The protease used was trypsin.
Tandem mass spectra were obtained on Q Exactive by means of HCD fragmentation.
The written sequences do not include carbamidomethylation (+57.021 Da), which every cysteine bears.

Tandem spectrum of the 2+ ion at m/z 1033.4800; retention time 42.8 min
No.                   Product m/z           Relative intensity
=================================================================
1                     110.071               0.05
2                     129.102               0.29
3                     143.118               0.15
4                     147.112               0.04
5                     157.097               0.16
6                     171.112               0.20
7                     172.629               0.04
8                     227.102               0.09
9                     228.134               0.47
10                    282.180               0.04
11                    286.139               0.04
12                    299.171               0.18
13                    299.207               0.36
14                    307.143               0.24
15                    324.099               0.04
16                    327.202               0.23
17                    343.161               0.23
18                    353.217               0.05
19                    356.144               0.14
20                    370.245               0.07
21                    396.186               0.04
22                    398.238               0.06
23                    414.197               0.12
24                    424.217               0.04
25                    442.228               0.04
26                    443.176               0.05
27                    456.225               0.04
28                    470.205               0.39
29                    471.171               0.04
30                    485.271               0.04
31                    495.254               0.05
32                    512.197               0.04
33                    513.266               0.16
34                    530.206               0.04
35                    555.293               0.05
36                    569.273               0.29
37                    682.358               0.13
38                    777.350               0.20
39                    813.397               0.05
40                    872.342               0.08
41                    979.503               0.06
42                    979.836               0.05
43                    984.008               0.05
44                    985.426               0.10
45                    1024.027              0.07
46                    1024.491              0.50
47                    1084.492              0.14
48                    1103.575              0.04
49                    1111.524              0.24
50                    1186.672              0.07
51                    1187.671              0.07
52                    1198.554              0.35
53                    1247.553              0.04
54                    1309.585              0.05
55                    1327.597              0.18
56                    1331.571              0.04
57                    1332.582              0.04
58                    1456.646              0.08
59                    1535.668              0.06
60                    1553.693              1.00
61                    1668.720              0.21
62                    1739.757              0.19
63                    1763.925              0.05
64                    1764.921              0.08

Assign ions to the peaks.
147.11 = y1 +K; 307.14 = y2 +C; 470.21 = y3 +Y; 569.27 = y4 +V; 682.36 = y5 +I; 813.40 = y6 +M; 1024.49 = y8 +PN; 1111.52 = y9 +S; 1198.55 = y10 +S; 1327.60 = y11 +E; 1456.65 = y12 +E; 1553.69 = y13 +P; 777.35 = y13²⁺; 1668.72 = y14 +D; 1739.76 = y15 +A; 171.11 = b2 +AV; 228.13 = b3 +G; 327.20 = b4 +V; 398.24 = b5 +A; 513.27 = b6 +D; 129.10 = y1-H2O; 1309.59 = y11-H2O; 495.25 = b6-H2O; 143.12 = a2; 299.21 = a4; 370.25 = a5; 485.27 = a6; 157.10 = internal VG; 227.10 = internal PE; 286.14 = internal VAD; 324.10 = internal YC; 343.16 = internal GVAD; 356.14 = internal PEE; 443.18 = internal PEES; 456.23 = internal PNMI; 471.17 = internal DPEE; 530.21 = internal PEESS; 555.29 = internal PNMIV

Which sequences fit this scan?
1. AVGVADPEESSPNMIVYCK [high]

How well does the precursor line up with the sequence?
Error -2.0 ppm vs. calculated m/z 1033.4821.

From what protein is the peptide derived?
Regulator of G-protein signaling 6 (RGS6, P49758), residues 10 to 28.

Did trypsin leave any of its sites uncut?
No missed cleavages.

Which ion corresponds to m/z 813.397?
m/z 813.397 is identified as y6, representing the last 6 residues (MIVYCK), charge 1+.